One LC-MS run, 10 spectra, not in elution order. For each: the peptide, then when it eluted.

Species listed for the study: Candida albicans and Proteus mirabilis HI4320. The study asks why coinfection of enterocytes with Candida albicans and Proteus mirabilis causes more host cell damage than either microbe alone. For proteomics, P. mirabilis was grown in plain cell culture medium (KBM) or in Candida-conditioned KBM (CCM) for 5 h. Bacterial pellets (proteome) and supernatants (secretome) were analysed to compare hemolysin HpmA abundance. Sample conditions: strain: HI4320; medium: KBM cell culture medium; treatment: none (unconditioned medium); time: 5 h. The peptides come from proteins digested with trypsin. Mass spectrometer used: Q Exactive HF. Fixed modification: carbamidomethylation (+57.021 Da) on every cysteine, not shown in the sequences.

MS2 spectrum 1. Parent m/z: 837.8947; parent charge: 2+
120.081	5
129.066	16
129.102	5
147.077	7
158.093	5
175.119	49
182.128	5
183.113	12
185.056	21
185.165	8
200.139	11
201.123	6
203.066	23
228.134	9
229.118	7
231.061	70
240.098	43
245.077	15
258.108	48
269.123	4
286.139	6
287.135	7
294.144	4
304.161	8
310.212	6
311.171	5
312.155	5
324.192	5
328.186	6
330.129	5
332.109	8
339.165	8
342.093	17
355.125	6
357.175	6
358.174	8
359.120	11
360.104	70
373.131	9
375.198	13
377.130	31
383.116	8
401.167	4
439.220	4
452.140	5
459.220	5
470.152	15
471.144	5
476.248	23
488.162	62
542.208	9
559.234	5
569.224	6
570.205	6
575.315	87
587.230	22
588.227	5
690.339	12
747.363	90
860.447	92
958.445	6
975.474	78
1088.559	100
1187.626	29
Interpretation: DDEQVLDIGDVTAER (confidence 0.99)
Assigned peaks:
* 158.093 = y1-17
* 175.119 = y1
* 183.113 = internal VT-18
* 200.139 = internal QV-28
* 201.123 = internal VT
* 203.066 = a2
* 228.134 = internal QV
* 229.118 = internal LD
* 231.061 = b2
* 240.098 = internal EQ-18
* 245.077 = internal DE
* 258.108 = internal EQ
* 286.139 = internal DIG
* 287.135 = y2-17
* 304.161 = y2
* 328.186 = internal VLD
* 332.109 = a3
* 339.165 = internal EQV-18
* 342.093 = b3-18
* 357.175 = internal EQV
* 358.174 = y3-17
* 360.104 = b3
* 375.198 = y3
* 401.167 = internal DIGD
* 459.220 = y4-17
* 470.152 = b4-18
* 476.248 = y4
* 488.162 = b4
* 559.234 = a5
* 569.224 = b5-18
* 570.205 = b5-17
* 575.315 = y5
* 587.230 = b5
* 690.339 = y6
* 747.363 = y7
* 860.447 = y8
* 958.445 = y9-17
* 975.474 = y9
* 1088.559 = y10
* 1187.626 = y11
Elution time: 103.4 minutes

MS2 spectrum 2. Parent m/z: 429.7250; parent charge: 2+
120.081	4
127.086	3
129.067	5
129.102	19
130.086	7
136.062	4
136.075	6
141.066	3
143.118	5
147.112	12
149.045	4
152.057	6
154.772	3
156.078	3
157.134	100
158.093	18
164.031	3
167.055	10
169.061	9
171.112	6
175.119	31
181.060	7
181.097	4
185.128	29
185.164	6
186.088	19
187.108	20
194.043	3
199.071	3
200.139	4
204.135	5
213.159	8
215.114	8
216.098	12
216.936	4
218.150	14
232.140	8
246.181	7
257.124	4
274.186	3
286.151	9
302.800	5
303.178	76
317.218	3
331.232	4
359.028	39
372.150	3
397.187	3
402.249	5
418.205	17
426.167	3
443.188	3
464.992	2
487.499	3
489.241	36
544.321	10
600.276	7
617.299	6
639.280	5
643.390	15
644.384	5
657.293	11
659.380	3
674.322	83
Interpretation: ALGQADAGR (confidence 0.99)
Assigned peaks:
* 129.067 = internal AG
* 143.118 = internal LG-28
* 157.134 = a2
* 158.093 = y1-17
* 171.112 = internal LG
* 175.119 = y1
* 185.128 = b2
* 186.088 = internal GQ
* 215.114 = y2-17
* 232.140 = y2
* 257.124 = internal GQA
* 286.151 = y3-17
* 303.178 = y3
* 372.150 = internal GQAD
* 418.205 = y4
* 489.241 = y5
* 600.276 = y6-17
* 617.299 = y6
* 657.293 = y7-17
* 674.322 = y7
Elution time: 17.0 minutes

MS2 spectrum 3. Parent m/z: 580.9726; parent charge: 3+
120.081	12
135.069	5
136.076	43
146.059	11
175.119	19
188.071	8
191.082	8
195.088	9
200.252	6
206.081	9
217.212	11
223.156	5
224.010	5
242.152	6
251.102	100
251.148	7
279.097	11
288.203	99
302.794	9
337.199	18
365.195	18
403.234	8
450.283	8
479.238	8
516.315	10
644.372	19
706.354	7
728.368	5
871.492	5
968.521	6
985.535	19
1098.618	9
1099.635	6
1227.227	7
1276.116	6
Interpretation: DYIGGHLNNLQLDLR (confidence 0.99)
Assigned peaks:
* 136.076 = imm Y
* 175.119 = y1
* 195.088 = internal GH
* 223.156 = internal HL-28
* 251.102 = a2
* 251.148 = internal HL
* 279.097 = b2
* 288.203 = y2
* 365.195 = internal HLN
* 403.234 = y3
* 479.238 = internal HLNN
* 516.315 = y4
* 644.372 = y5
* 871.492 = y7
* 968.521 = y8-17
* 985.535 = y8
* 1098.618 = y9
Elution time: 114.8 minutes

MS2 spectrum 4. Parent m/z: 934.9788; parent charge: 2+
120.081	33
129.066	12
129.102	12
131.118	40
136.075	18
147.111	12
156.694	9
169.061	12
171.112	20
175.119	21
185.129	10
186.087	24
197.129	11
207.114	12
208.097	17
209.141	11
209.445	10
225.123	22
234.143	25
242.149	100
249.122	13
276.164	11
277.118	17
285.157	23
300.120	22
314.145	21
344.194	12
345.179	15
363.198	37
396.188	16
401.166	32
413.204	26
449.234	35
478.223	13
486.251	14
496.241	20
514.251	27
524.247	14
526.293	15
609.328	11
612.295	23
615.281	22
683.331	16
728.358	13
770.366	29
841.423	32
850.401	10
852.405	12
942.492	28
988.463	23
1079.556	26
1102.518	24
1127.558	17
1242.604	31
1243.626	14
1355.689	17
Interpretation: TPSDLIYHTLLHDTSR (confidence 0.99)
Assigned peaks:
* 136.075 = imm Y
* 171.112 = a2
* 175.119 = y1
* 300.120 = internal PSD
* 345.179 = y3-18
* 363.198 = y3
* 401.166 = b4
* 413.204 = internal PSDL
* 478.223 = y4
* 486.251 = a5
* 496.241 = b5-18
* 514.251 = b5
* 609.328 = b6-18
* 615.281 = y5
* 728.358 = y6
* 942.492 = y8
* 1079.556 = y9
* 1242.604 = y10
* 1355.689 = y11
Elution time: 93.0 minutes

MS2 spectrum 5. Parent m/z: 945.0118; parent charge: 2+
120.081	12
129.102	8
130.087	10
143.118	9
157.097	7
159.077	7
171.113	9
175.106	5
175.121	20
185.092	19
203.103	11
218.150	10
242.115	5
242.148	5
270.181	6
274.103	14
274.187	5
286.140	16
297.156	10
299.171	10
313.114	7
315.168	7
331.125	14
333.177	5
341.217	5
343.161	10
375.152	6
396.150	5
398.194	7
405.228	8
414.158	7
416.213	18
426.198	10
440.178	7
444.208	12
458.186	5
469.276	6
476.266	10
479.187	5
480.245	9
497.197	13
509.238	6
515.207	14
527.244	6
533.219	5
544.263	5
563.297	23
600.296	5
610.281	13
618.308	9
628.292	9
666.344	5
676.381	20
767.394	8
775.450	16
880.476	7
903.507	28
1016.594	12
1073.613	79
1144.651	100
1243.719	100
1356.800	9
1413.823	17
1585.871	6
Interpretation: TTTGDGIVAGLQVLSAMVR (confidence 0.99)
Assigned peaks:
* 143.118 = internal GI-28
* 159.077 = internal TG
* 171.113 = internal GI
* 175.106 = a2
* 175.121 = y1
* 185.092 = b2-18
* 203.103 = b2
* 242.148 = internal LQ
* 274.103 = internal TGD
* 274.187 = y2
* 286.140 = b3-18
* 299.171 = internal GLQ
* 331.125 = internal TGDG
* 341.217 = internal LQV
* 343.161 = b4-18
* 375.152 = internal TTGD
* 405.228 = y3
* 458.186 = b5-18
* 476.266 = y4
* 515.207 = b6-18
* 533.219 = b6
* 563.297 = y5
* 628.292 = b7-18
* 676.381 = y6
* 775.450 = y7
* 903.507 = y8
* 1016.594 = y9
* 1073.613 = y10
* 1144.651 = y11
* 1243.719 = y12
* 1356.800 = y13
* 1413.823 = y14
* 1585.871 = y16
Probable co-eluting peptide: GVLGYTEDAVVSTDFNGEVLTSVFDAK, 3+, precursor 945.13. Ions: b2 157.097, y2 218.150, b3 270.181, y3 333.177, y4 480.245, y6 666.344, y7 767.394, y8 880.476
Elution time: 168.9 minutes

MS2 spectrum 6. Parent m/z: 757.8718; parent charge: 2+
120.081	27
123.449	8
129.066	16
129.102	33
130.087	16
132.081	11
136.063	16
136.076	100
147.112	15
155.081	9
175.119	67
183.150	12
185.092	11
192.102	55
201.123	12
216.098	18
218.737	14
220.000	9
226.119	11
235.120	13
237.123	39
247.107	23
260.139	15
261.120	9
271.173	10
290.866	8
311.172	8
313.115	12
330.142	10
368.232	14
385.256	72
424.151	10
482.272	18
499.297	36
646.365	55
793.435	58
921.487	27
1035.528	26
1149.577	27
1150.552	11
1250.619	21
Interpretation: YTTNNQFFNPIR (confidence 0.99)
Assigned peaks:
* 120.081 = imm F
* 136.076 = imm Y
* 175.119 = y1
* 216.098 = internal TN
* 237.123 = a2
* 247.107 = b2-18
* 271.173 = y2-17
* 330.142 = internal TNN
* 368.232 = y3-17
* 385.256 = y3
* 482.272 = y4-17
* 499.297 = y4
* 646.365 = y5
* 793.435 = y6
* 921.487 = y7
* 1035.528 = y8
* 1149.577 = y9
* 1250.619 = y10
Elution time: 79.4 minutes

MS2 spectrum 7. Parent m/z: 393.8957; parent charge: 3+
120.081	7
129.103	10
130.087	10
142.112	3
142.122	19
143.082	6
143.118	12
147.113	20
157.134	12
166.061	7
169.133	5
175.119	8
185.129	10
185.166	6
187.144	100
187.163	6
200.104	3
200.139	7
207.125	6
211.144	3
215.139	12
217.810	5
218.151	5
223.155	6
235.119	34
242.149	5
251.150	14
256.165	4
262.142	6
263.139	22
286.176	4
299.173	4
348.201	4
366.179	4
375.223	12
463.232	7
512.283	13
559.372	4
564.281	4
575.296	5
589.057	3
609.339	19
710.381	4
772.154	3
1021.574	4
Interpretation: TIAALTPHLDK (confidence 0.99)
Assigned peaks:
* 129.103 = y1-18
* 130.087 = y1-17
* 143.082 = internal AA
* 147.113 = y1
* 157.134 = internal IA-28
* 185.129 = internal IA
* 187.144 = a2
* 207.125 = internal PH-28
* 215.139 = b2
* 223.155 = internal HL-28
* 235.119 = internal PH
* 251.150 = internal HL
* 256.165 = internal IAA
* 262.142 = y2
* 286.176 = b3
* 348.201 = internal PHL
* 366.179 = internal HLD
* 375.223 = y3
* 463.232 = internal PHLD
* 512.283 = y4
* 609.339 = y5
* 710.381 = y6
Elution time: 47.9 minutes

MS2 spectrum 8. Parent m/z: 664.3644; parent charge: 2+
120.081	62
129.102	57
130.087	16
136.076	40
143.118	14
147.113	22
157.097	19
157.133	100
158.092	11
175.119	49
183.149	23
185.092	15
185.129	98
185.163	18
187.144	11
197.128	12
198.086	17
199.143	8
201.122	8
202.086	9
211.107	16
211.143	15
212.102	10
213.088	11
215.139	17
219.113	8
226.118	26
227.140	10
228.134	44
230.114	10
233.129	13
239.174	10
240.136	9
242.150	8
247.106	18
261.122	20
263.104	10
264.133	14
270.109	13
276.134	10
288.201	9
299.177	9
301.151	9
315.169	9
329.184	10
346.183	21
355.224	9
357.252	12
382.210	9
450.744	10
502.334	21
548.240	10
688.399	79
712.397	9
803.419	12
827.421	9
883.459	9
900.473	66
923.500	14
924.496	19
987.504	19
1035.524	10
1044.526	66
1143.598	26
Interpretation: ALVGSPDGETILR (confidence 0.99)
Assigned peaks:
* 129.102 = internal VG-28
* 157.097 = internal VG
* 157.133 = a2
* 158.092 = y1-17
* 175.119 = y1
* 185.092 = internal SP
* 185.129 = b2
* 187.144 = internal TI-28
* 197.128 = internal TI-18
* 213.088 = internal PD
* 215.139 = internal TI
* 270.109 = internal PDG
* 288.201 = y2
* 450.744 = y8^2
* 502.334 = y4
* 688.399 = y6
* 803.419 = y7
* 883.459 = y8-17
* 900.473 = y8
* 987.504 = y9
* 1044.526 = y10
* 1143.598 = y11
Elution time: 67.2 minutes

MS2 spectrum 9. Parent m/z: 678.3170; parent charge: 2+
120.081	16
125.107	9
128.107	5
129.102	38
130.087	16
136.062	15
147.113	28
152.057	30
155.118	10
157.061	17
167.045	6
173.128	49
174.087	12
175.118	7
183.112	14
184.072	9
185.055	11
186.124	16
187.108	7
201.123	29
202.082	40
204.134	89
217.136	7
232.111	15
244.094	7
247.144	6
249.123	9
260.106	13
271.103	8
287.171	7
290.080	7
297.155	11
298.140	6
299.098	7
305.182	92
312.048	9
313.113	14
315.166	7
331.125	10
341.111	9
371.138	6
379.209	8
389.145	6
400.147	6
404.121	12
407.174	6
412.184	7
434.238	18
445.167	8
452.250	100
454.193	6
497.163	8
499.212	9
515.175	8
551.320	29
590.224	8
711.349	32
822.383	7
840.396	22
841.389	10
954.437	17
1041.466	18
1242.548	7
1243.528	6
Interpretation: LSNSNECVFTGK (confidence 0.99)
Assigned peaks:
* 120.081 = imm F
* 129.102 = y1-18
* 130.087 = y1-17
* 147.113 = y1
* 173.128 = a2
* 174.087 = internal SN-28
* 183.112 = b2-18
* 184.072 = internal SN-18
* 186.124 = y2-18
* 187.108 = y2-17
* 201.123 = b2
* 202.082 = internal SN
* 204.134 = y2
* 232.111 = internal CV-28
* 244.094 = internal NE
* 247.144 = internal VF
* 249.123 = internal FT
* 260.106 = internal CV
* 287.171 = a3
* 290.080 = internal EC
* 297.155 = b3-18
* 298.140 = b3-17
* 305.182 = y3
* 313.113 = internal SNE-18
* 315.166 = b3
* 331.125 = internal SNE
* 404.121 = internal NEC
* 407.174 = internal CVF
* 412.184 = y7-17^2
* 434.238 = y4-18
* 445.167 = internal NSNE
* 452.250 = y4
* 499.212 = b5-17
* 551.320 = y5
* 711.349 = y6
* 822.383 = y7-18
* 840.396 = y7
* 954.437 = y8
* 1041.466 = y9
* 1242.548 = y11
Elution time: 34.0 minutes

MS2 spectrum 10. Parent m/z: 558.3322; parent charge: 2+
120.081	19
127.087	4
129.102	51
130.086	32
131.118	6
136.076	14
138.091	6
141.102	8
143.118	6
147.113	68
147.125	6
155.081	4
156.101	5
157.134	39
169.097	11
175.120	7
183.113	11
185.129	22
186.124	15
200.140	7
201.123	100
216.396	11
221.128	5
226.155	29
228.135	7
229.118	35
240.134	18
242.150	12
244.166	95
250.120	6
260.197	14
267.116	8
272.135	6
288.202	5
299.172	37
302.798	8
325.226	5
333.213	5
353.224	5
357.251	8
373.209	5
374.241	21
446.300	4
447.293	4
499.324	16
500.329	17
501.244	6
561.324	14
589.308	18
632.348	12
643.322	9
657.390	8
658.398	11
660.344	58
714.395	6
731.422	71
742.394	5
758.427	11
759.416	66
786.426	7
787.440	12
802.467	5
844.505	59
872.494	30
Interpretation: RDFVAAVLPK (confidence 0.99)
Assigned peaks:
* 120.081 = imm F
* 129.102 = y1-18
* 130.086 = y1-17
* 147.113 = y1
* 226.155 = y2-18
* 242.150 = internal VAA
* 244.166 = y2
* 272.135 = b2
* 357.251 = y3
* 501.244 = b4-17
* 589.308 = b5
* 632.348 = a6
* 643.322 = b6-17
* 660.344 = b6
* 731.422 = a7
* 742.394 = b7-17
* 759.416 = b7
* 844.505 = a8
* 872.494 = b8
Elution time: 59.8 minutes